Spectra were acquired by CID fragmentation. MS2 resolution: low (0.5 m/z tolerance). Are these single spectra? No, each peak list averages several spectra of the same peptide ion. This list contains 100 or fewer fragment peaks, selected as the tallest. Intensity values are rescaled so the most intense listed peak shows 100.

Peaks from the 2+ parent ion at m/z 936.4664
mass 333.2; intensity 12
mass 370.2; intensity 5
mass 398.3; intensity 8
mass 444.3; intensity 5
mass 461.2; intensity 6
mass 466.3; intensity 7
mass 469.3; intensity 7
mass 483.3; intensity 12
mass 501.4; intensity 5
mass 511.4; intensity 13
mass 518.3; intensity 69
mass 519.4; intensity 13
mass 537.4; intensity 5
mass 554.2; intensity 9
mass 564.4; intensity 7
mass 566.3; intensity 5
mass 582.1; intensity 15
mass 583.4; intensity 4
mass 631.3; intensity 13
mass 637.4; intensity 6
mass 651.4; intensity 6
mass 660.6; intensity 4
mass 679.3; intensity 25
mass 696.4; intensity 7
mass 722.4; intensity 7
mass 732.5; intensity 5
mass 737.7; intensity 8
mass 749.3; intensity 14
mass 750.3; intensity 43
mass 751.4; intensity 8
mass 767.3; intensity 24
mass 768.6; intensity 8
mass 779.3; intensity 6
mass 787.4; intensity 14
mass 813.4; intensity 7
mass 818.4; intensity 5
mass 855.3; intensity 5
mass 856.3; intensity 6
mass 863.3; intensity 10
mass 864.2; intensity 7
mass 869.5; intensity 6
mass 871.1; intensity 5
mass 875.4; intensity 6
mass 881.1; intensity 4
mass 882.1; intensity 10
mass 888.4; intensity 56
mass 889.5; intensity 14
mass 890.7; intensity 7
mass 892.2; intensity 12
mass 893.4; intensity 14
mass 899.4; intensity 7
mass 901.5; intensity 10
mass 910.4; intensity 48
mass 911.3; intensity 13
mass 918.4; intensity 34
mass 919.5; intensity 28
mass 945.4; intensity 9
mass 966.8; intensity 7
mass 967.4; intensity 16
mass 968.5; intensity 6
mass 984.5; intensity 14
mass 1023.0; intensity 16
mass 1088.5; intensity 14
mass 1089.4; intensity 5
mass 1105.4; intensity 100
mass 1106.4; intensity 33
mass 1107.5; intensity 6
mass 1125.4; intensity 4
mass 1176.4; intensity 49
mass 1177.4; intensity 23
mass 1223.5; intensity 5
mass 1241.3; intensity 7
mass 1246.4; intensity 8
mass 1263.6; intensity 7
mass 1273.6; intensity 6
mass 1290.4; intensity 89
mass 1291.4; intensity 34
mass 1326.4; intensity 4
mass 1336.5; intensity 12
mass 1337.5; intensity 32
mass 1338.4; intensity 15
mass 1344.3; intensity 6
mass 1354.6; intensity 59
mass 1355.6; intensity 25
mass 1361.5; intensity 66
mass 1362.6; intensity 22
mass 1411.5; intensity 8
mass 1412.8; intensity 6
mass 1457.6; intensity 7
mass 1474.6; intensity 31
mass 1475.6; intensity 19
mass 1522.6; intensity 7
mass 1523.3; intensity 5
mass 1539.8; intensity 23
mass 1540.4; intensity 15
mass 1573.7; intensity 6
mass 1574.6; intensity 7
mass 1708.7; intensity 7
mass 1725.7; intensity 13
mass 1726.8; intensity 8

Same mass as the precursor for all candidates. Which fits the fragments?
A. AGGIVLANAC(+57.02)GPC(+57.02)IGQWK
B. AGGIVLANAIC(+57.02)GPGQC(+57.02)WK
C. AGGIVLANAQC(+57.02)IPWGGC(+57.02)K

A, i.e. AGGIVLANAC(+57.02)GPC(+57.02)IGQWK. The matched b and y ions number 25 for A, 16 for B and 14 for C.

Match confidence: high
Assigned peaks:
333.2 → y2
370.2 → a5
398.3 → b5
461.2 → y3
483.3 → a6
511.4 → b6
518.3 → y4
519.4 → y4 13C
554.2 → a7
564.4 → b7-H2O
631.3 → y5
679.3 → b8-NH3
696.4 → b8
737.7 → y13²⁺
749.3 → b9-H2O
750.3 → b9-NH3
751.4 → b9-NH3 13C
767.3 → b9
787.4 → y14²⁺
888.4 → y7
889.5 → y7 13C
899.4 → a10
910.4 → b10-NH3
911.3 → b10-NH3 13C
945.4 → y8
967.4 → b11-NH3
968.5 → b11-NH3 13C
984.5 → b11
1105.4 → y9
1106.4 → y9 13C
1176.4 → y10
1177.4 → y10 13C
1223.5 → b13-H2O
1290.4 → y11
1291.4 → y11 13C
1336.5 → b14-H2O
1354.6 → b14
1355.6 → b14 13C
1361.5 → y12
1362.6 → y12 13C
1411.5 → b15
1457.6 → y13-NH3
1474.6 → y13
1475.6 → y13 13C
1522.6 → b16-NH3
1539.8 → b16
1573.7 → y14
1574.6 → y14 13C
1708.7 → b17-NH3
1725.7 → b17